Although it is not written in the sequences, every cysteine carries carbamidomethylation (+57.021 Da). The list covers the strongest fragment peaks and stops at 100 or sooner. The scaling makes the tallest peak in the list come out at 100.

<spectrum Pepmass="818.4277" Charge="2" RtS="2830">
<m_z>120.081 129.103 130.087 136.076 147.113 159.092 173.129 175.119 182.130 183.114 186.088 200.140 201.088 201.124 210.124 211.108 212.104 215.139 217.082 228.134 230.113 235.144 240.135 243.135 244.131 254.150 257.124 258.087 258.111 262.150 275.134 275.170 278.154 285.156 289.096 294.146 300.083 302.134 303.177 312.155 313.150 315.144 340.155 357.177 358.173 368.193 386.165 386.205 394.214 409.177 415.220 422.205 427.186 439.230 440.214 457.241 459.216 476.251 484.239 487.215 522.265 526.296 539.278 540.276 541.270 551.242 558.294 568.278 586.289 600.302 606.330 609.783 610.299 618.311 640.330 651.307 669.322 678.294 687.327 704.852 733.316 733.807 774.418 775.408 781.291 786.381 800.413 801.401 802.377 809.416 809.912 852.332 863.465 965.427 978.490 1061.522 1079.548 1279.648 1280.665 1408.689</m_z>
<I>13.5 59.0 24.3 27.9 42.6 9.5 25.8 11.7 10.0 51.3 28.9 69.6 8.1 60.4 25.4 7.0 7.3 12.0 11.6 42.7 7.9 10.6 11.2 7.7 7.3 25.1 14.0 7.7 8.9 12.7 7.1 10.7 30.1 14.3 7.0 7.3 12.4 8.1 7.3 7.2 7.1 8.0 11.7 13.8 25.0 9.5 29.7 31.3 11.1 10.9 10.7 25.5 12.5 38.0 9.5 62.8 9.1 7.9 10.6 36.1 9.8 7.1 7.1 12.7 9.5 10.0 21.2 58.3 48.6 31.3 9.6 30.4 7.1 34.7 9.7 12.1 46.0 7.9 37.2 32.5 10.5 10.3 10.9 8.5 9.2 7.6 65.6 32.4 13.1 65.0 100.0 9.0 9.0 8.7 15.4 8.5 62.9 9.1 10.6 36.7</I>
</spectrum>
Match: QVESLTDEKTNLMK
Probability correct: 90%
Runners-up: none
Protein's organism: Nematostella vectensis
Measured neutral mass: 1634.841 Da
Residues whose order the peaks leave open: Q1-V2, S4-L5, E8-K9, T10-L12
Fragment ions: [(809.91, "precursor-NH3²⁺"), (200.14, "a2"), (809.42, "precursor-H2O²⁺"), (1079.55, "y9"), (129.10, "y1-H2O"), (228.13, "b2"), (147.11, "y1"), (1408.69, "y12"), (704.85, "y12²⁺"), (278.15, "y2"), (210.12, "b2-H2O"), (130.09, "y1-NH3"), (978.49, "y8"), (357.18, "b3"), (540.28, "y9²⁺"), (427.19, "b4-NH3"), (340.16, "b3-NH3"), (640.33, "y11²⁺"), (606.33, "y5"), (1279.65, "y11"), (863.47, "y7"), (1061.52, "y9-H2O"), (539.28, "b5-H2O"), (211.11, "b2-NH3")]

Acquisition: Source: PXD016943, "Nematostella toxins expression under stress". This one is from Nematostella vectensis. Recorded for this sample: material: whole polyps (3 females pooled); strain: North Carolina population; treatment: control (20 °C, normal conditions). Digestion protease: trypsin. Mass spectrometer: Q Exactive. Fragmentation method: HCD.